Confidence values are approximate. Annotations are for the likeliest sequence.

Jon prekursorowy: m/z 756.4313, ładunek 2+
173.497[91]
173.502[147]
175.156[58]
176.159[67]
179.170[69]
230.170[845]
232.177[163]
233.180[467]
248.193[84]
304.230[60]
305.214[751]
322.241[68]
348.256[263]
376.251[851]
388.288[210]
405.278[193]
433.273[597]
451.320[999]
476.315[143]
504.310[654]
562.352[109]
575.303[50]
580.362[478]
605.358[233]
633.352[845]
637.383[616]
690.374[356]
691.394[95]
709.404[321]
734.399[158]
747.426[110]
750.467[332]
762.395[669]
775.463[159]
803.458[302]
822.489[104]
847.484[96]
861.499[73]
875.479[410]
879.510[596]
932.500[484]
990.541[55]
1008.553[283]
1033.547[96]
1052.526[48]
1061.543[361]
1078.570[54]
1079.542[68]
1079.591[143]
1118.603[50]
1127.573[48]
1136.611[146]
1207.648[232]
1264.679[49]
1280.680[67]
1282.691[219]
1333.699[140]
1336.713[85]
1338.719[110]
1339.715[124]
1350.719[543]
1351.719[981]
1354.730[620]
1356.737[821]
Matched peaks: 451.320 y1, 633.352 b3, 305.214 cleaved tag, 762.395 b4, 504.310 b2, 637.383 y3, 433.273 b1, 879.510 y5, 932.500 b6, 580.362 y2, 875.479 b5, 1061.543 b7, 750.467 y4, 1008.553 y6, 605.358 a3, 405.278 a1, 734.399 a4, 476.315 a2, 1079.591 y7, 747.426 parent-H2O^2+, 562.352 y2-H2O, 847.484 a5, 1033.547 a7, 861.499 y5-H2O, 990.541 y6-H2O
Proposed sequence: [TMTpro]-QAEEIGEK[TMTpro], probability 99%
Mods: a TMTpro tag on the N-terminus and a TMTpro tag on K8
Elemental formula: C53[13C]14H112N12[15N]4O22
Calculated mass: 1510.8488 Da
Share of listed intensity explained: 51%
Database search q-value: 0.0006
Source protein: Plectin (Plec, P30427)
Position in protein: 2549-2556
Species: Rattus norvegicus
Neutral mass: 1510.848 Da
Residues the ladder does not order: none

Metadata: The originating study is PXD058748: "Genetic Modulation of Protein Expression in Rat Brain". organism=Rattus norvegicus. Experimental condition: material: whole brain. Digestion of the proteins employed trypsin. Which instrument and fragmentation? Orbitrap Fusion and HCD.